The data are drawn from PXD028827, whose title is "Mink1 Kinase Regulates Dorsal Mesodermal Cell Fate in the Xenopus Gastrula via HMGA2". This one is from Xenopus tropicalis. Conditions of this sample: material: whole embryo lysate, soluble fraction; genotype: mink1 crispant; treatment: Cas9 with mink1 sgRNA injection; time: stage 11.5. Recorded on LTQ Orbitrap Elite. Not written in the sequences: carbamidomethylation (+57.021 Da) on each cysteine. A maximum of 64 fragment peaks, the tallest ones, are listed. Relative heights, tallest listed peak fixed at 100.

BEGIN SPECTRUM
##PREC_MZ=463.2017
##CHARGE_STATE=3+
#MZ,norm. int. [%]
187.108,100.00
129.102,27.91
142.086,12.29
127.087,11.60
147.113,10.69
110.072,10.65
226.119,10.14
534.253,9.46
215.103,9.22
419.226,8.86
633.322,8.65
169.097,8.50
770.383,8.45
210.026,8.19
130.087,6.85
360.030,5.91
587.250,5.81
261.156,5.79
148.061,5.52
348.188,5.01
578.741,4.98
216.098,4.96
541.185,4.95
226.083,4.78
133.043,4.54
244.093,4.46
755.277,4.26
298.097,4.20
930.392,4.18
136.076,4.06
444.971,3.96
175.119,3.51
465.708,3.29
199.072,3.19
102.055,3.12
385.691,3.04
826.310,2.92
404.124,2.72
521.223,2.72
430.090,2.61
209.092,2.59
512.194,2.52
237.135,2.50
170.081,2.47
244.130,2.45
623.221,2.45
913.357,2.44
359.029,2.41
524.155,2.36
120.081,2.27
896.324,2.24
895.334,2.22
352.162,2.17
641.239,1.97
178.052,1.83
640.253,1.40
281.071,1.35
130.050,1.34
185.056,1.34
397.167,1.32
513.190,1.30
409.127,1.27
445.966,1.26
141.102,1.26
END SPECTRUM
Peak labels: 187.11 is a2, 129.10 is y1-H2O, 147.11 is y1, 110.07 is Imm-H, 534.25 is y5, 215.10 is b2, 419.23 is y4, 633.32 is y6, 770.38 is y7, 130.09 is y1-NH3, 587.25 is y10^2, 261.16 is y2, 348.19 is y3, 578.74 is y10-NH3^2, 216.10 is NE-CO internal, 541.19 is NECH internal, 226.08 is NE-H2O internal, 133.04 is Imm-C(cam), 244.09 is NE internal, 755.28 is b6, 298.10 is CH internal, 465.71 is y8^2, 102.06 is Imm-E, 385.69 is y7^2, 404.12 is NEC internal, 521.22 is y9-H2O^2, 512.19 is b9-NH3^2, 237.14 is HV internal, 244.13 is y2-NH3, 352.16 is HVD internal, 397.17 is CHV internal
What it could be:
* DVNECHVDASNK, near certain, 99%
Modified residues: only the fixed ones
Mass error: -0.1 ppm
Explained intensity: 70%
Bonds covered: 9 of 11
Precursor neutral mass: 1386.583 Da